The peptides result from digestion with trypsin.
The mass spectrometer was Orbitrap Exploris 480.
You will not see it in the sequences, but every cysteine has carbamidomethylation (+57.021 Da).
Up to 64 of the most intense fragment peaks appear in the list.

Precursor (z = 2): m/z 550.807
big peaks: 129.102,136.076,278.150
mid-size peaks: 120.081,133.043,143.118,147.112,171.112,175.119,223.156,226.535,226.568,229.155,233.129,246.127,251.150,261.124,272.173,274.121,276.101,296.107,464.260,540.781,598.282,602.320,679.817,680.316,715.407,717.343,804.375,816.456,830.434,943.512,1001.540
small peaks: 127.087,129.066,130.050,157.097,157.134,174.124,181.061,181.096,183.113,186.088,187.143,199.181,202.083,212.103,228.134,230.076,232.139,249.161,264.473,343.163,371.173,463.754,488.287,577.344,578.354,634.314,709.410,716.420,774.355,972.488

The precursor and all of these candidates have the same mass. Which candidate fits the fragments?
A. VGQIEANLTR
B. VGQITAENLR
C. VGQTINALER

Result: C, VGQTINALER.

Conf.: 0.99
Peak annotations:
y1: 175.119
y4: 488.287
y5: 602.320
y6: 715.407
y7: 816.456
y9: 1001.540
b2: 157.097
y8-H2O^2: 463.754
a2: 129.102